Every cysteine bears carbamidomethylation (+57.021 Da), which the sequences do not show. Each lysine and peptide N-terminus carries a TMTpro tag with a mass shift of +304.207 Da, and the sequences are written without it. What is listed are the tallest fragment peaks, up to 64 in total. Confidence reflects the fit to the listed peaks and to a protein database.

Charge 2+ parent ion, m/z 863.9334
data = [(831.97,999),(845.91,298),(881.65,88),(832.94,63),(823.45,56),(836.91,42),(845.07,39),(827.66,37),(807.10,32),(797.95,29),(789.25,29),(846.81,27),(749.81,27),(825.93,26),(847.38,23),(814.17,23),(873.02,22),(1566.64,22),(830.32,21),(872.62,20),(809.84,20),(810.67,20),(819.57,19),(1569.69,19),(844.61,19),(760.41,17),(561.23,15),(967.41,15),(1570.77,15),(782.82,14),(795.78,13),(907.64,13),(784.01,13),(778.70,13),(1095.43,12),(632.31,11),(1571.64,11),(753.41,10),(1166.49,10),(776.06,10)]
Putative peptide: GAQAQFGM[+15.9949]GQQGAR
Conf.: probable
Chemical formula: C65[13C]7H116N22[15N]2O23S
Theoretical neutral mass: 1725.8541 Da
Precursor mass error: -1.1 ppm
Matched intensity: 0%
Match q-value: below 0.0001
Protein's organism: Streptomyces formicae
Order not fixed by the main ion series: G1-R14
Identified fragments: none made

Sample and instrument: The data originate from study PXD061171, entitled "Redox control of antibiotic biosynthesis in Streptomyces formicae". Sample source (organism): Streptomyces formicae. Sample conditions: material: whole-cell biomass; medium: SFM agar; time: 5 days growth. Digested with trypsin. The instrument was Orbitrap Eclipse, and the fragmentation method was CID. Expect fragment mass errors of up to 0.5 m/z.